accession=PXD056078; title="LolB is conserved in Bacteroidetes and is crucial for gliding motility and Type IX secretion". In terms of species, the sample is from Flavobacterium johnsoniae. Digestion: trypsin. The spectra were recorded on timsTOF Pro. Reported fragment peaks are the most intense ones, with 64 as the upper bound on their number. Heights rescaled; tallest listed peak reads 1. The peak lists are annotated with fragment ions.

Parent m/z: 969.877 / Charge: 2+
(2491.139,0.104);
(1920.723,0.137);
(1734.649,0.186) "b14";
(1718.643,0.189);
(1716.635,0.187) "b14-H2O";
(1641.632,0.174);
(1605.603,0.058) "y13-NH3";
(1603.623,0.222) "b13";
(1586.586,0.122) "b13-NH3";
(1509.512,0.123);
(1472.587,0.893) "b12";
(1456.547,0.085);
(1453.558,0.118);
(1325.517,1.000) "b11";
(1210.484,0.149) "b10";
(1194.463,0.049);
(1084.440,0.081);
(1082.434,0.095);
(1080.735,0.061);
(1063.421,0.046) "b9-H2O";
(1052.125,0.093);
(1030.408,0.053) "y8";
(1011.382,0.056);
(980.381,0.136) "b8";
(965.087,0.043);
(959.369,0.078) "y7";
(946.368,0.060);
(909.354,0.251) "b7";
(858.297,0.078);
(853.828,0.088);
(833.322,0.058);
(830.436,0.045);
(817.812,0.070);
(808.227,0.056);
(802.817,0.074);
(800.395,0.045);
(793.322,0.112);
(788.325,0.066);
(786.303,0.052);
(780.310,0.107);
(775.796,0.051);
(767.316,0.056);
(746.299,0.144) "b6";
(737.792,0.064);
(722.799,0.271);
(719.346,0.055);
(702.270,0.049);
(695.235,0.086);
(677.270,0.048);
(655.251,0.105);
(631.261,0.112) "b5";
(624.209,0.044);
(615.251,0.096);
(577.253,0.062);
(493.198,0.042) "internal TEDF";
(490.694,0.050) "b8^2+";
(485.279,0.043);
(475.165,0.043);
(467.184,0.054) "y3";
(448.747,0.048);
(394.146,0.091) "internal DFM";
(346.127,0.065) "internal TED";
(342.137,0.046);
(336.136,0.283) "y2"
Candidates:
1) C(cam)RAENDYATEDFMMW (prob. 99%)
Mods: carbamidomethylation on C1
Calculated monoisotopic mass: 1937.7383 Da
Intensity explained: 55%
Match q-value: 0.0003
Source protein: Ferritin (SAMN05444388_109126, A0A1M5S586)
Taxon: Flavobacterium johnsoniae
Peptide ends: one end was not made by the enzyme
Residues the ladder does not order: C1-N5, T9-E10